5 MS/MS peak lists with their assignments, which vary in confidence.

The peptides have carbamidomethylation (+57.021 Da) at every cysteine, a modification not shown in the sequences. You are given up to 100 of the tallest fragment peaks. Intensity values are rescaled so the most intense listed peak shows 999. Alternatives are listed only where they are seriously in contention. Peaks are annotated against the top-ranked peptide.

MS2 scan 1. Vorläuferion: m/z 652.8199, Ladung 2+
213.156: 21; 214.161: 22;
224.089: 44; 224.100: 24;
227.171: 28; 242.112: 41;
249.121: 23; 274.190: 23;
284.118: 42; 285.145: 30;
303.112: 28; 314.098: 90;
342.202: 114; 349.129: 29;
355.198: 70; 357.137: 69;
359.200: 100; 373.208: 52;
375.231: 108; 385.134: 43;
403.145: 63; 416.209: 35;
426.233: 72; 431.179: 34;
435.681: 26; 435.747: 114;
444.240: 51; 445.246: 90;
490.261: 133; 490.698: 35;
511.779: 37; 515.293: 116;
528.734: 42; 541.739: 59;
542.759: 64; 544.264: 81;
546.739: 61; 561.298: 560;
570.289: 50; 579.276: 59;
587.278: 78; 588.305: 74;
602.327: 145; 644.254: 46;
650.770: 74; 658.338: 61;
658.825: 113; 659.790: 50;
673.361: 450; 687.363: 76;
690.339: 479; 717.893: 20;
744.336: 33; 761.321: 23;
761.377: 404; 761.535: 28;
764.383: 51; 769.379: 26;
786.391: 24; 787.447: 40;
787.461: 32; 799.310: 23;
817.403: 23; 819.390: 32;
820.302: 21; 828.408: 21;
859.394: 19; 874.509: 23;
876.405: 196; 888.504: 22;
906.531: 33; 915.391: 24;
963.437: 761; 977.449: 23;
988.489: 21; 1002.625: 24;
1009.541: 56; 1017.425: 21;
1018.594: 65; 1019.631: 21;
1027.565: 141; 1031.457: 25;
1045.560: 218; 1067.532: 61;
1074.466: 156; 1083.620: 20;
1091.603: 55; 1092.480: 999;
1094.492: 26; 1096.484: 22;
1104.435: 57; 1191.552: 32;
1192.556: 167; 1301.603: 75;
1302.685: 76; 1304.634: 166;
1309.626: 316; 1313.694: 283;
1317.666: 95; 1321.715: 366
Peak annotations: 274.190: y(2) | 375.231: y(3) | 490.261: y(4) | 561.298: y(5) | 690.339: y(6) | 761.377: y(7) | 876.405: y(8) | 963.437: y(9) | 1092.480: y(10) | 546.739: y(10)++ | 1191.552: y(11) | 213.156: b(2) | 342.202: b(3) | 544.264: b(5) | 744.336: b(7) | 1031.457: b(10) | 859.394: y(8)-NH3 | 1074.466: y(10)-H2O | 587.278: y(11)-H2O++ | 1304.634: precursor | 403.145: int(ESDA) | 431.179: int(VESD)
Interpretation: LVESDAEADTVR (secure)
Modifications: none | Molecular formula: C53H89N15O23 | Protein: Crooked neck-like protein 1 (Crnkl1, P63154) | Species: Mus musculus | Stretches of unproven order: V11-R12

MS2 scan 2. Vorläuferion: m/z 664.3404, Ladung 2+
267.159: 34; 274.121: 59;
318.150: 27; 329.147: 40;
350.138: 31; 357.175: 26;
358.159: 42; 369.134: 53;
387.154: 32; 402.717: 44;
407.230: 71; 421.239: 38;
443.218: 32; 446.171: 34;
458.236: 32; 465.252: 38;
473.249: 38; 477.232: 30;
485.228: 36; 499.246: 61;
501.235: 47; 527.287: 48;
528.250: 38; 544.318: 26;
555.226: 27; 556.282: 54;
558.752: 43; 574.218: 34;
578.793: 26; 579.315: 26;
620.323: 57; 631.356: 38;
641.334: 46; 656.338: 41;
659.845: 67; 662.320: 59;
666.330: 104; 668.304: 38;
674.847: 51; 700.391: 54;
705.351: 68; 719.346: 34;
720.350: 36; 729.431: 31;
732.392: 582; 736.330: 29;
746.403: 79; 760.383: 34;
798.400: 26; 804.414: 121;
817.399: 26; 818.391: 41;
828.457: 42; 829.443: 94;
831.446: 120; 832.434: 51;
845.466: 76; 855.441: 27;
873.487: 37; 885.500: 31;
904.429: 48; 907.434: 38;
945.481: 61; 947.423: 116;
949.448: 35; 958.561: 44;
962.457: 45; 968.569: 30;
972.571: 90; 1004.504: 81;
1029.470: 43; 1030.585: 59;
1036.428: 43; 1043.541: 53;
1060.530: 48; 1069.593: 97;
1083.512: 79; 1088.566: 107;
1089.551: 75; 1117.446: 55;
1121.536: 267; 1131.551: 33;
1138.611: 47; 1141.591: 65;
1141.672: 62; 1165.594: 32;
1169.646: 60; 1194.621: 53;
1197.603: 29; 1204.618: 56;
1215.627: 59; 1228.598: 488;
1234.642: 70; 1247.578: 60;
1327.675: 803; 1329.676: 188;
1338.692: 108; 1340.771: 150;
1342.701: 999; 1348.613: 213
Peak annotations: 818.391: y(7) | 947.423: y(8) | 1060.530: y(9) | 1131.551: y(10) | 1228.598: y(11) | 1327.675: precursor
Interpretation: VPAIEENVVDDK (probable)
Modifications: none | Molecular formula: C57H94N14O22 | Protein: CREB-regulated transcription coactivator 2 (Crtc2, Q3U182) | Species: Mus musculus | Stretches of unproven order: E6-K12

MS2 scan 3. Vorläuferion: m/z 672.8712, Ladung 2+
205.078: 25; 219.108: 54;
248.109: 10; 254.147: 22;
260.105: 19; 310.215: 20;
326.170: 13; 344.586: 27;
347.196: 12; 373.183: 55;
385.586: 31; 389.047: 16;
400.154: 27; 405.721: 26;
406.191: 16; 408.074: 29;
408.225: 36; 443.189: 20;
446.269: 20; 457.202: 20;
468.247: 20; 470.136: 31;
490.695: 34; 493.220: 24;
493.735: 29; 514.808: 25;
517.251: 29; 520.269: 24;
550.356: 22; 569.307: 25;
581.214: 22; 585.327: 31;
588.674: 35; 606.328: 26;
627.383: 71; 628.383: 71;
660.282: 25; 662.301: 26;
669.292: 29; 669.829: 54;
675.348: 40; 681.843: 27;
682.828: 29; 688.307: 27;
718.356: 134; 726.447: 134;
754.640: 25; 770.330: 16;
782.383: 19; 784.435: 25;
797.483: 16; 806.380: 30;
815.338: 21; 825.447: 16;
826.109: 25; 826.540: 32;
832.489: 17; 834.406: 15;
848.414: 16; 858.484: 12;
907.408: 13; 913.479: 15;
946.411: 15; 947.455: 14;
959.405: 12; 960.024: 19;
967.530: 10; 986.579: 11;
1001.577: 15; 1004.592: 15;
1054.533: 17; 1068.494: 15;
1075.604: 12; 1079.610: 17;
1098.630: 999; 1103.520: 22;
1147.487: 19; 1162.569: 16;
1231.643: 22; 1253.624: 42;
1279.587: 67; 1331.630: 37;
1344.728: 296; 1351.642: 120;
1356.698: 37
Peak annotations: 627.383: y(5) | 726.447: y(6) | 1001.577: y(8) | 1098.630: y(9) | 718.356: b(6) | 1344.728: precursor | 326.170: int(VPE) | 569.307: int(PFQVP)
Interpretation: M[+15.9949]VPFQVPEILR (probable)
Modifications: oxidation on M1 | Molecular formula: C62H101N15O16S | Protein: ATP-dependent RNA helicase DHX30 (Dhx30, Q99PU8) | Species: Mus musculus | Stretches of unproven order: M1-V2, F4-Q5, P7-R11

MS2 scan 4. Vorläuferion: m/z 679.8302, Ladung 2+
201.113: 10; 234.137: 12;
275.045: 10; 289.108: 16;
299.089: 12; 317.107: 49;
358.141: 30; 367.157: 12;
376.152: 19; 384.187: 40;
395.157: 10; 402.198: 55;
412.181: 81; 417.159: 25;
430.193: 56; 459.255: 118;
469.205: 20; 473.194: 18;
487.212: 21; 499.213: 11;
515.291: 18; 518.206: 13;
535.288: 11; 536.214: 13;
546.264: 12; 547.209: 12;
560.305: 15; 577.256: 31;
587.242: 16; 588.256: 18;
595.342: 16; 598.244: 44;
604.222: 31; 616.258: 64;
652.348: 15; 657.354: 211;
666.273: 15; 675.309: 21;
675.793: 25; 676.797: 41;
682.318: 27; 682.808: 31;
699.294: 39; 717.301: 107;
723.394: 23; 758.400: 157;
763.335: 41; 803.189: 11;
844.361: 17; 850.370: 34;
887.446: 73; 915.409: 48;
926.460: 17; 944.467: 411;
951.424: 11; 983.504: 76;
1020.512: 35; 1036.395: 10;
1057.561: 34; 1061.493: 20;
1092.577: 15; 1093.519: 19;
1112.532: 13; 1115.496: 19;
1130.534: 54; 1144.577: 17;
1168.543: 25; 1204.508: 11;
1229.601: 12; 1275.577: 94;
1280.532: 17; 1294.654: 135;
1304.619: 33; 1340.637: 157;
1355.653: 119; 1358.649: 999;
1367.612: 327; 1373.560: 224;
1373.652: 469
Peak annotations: 515.291: y(5) | 652.348: y(6) | 983.504: y(9) | 1130.534: y(10) | 1229.601: y(11) | 376.152: b(3) | 844.361: b(7) | 1112.532: y(10)-H2O | 358.141: b(3)-H2O | 1358.649: precursor
Interpretation: EVM[+15.9949]PYAHGPSVR (probable)
Modifications: oxidation on M3 | Molecular formula: C59H91N17O18S | Stretches of unproven order: P4-A6, G8-R12

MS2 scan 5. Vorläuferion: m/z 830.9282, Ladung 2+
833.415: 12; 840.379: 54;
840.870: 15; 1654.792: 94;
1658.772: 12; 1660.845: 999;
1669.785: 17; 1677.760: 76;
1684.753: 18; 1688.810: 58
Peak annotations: 1660.845: precursor
Interpretation: VTELESVDKSAGQAAR (uncertain)

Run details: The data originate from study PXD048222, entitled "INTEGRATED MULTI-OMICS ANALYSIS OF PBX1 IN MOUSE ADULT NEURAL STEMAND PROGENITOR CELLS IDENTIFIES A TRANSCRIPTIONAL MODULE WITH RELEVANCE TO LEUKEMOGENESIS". The biological source of the sample is Mus musculus. The protease here was trypsin. These spectra were measured on timsTOF Pro 2. Fragment peaks have been charge-reduced to 1+ wherever their charge could be determined.